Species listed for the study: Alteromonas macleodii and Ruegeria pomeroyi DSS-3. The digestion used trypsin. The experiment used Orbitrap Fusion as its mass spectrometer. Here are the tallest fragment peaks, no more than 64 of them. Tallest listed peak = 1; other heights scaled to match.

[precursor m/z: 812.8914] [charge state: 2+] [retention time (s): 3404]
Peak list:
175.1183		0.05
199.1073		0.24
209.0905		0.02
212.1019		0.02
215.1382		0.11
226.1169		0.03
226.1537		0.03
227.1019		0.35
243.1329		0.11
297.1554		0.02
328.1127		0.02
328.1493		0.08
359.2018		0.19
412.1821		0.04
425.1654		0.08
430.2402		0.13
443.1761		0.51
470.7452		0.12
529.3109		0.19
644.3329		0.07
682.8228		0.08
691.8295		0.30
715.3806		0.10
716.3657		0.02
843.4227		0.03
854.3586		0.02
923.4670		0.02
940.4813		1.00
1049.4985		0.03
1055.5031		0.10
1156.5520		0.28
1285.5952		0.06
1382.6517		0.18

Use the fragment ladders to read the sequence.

Precursor m/z 812.8914 at 2+ works out to 1623.768 Da neutral mass.

In the y series, reading runs from the C-terminus and begins at water plus a proton (19.018):
y1 175.1183: +156.1005 = R
y3 359.2018: +184.0835 = a gap consistent with P + S
y4 430.2402: +71.0384 = A
y5 529.3109: +99.0707 = V
y6 644.3329: +115.0220 = D
y8 843.4227: +199.0898 = a gap consistent with A + Q
y9 940.4813: +97.0586 = P
y10 1055.5031: +115.0218 = D
y11 1156.5520: +101.0489 = T
y12 1285.5952: +129.0432 = E
y13 1382.6517: +97.0565 = P
The gap from the last y ion to the whole peptide (MH+) is 242.12, which corresponds to a gap consistent with E + L/I, or K + N

Putting the steps together: <242.12>PETDP<199.0898>DVA<184.0835>R. This is not a full sequence.

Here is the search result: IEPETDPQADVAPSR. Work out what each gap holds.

IE accounts for the 242.12 gap (calc. 242.127).
QA accounts for the 199.0898 gap (calc. 199.096).
PS accounts for the 184.0835 gap (calc. 184.085).
Calculated mass 1623.774 Da; observed 1623.768 Da.

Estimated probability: 0.99
Ions assigned:
175.1183: y1
199.1073: internal EP-CO
209.0905: internal EP-H2O
215.1382: a2
226.1169: internal PQ
227.1019: internal EP
243.1329: b2
297.1554: internal PQA
328.1493: internal PET
359.2018: y3
412.1821: internal DPQA
430.2402: y4
443.1761: internal PETD
470.7452: y9 2+
529.3109: y5
644.3329: y6
682.8228: y13-H2O 2+
691.8295: y13 2+
843.4227: y8
940.4813: y9
1055.5031: y10
1156.5520: y11
1285.5952: y12
1382.6517: y13